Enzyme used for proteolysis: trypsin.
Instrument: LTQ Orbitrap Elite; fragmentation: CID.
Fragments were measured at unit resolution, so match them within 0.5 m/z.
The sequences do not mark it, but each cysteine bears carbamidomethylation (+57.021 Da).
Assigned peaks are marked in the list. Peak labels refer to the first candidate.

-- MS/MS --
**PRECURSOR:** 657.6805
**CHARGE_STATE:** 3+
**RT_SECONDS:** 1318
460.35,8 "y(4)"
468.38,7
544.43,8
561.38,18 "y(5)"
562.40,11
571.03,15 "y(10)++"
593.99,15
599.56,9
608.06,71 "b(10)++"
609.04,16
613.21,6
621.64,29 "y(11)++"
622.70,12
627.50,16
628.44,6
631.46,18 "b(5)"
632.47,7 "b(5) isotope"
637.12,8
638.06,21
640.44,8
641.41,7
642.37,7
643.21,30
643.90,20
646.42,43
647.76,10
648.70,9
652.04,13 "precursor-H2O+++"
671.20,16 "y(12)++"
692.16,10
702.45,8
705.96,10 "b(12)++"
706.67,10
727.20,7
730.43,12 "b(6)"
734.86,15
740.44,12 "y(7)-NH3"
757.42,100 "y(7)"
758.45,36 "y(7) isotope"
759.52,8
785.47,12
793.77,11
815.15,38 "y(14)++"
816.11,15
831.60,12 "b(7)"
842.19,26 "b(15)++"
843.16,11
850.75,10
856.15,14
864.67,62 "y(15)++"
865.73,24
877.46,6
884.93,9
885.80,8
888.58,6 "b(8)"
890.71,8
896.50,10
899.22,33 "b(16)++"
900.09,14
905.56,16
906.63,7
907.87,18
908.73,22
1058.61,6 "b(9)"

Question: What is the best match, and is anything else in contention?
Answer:
- SRVCQVTGK[+42.0106]RPVTGNNR [0.99]